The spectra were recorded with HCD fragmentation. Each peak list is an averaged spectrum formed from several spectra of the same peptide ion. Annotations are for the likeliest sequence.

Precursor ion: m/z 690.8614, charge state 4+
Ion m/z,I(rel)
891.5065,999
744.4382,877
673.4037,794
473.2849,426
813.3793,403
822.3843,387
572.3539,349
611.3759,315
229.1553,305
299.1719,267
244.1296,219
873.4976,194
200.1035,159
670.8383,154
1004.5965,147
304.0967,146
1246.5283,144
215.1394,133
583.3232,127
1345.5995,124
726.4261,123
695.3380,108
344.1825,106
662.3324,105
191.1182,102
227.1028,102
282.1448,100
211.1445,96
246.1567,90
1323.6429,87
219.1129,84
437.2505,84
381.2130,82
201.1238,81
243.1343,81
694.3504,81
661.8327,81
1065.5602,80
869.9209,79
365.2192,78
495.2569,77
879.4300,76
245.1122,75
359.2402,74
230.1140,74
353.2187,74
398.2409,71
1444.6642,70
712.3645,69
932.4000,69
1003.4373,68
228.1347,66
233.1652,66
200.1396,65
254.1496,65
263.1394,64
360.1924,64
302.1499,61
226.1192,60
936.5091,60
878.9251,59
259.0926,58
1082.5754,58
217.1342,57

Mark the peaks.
{"y_2 +AR": 246.16, "y_3 +L": 359.24, "y_4 +N": 473.28, "y_5 +V": 572.35, "y_6 +T": 673.40, "y_7 +A": 744.44, "y_8 +F": 891.51, "y_9 +L": 1004.60, "b_2 +QA": 200.10, "b_3 +V": 299.17, "b_4 +V": 398.24, "b_7 +DQA": 712.36, "b_12^2+": 670.84, "b_15^2+ +MGD": 822.38, "b_16^2+ +L": 878.93, "y_7-H2O": 726.43, "y_8-H2O": 873.50, "y_8-H2O^2+": 437.25, "b_3-NH3": 282.14, "b_4-NH3": 381.21, "b_5-H2O": 495.26, "b_7-H2O": 694.35, "b_7-NH3": 695.34, "b_9-NH3": 936.51, "b_10-NH3": 1065.56, "b_12-NH3": 1323.64, "b_12-H2O^2+": 661.83, "b_12-NH3^2+": 662.33, "b_15-H2O^2+": 813.38, "b_16-H2O^2+": 869.92, "int. FA-CO": 191.12, "int. AK": 200.14, "int. TV": 201.12, "int. LE-CO": 215.14, "int. FA": 219.11, "int. NL": 228.13, "int. LE": 243.13, "int. EE": 259.09, "int. MGD": 304.10, "b_16^2+ isotope": 879.43}

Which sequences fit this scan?
  QAVVDQAKLEEEMGDLLFATVNLAR [0.99]

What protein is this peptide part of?
Nucleoside triphosphate pyrophosphohydrolase (mazG, P0AEY3), residues 182 to 206.

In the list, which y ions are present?
y2, y3, y4, y5, y6, y7, y8 and y9.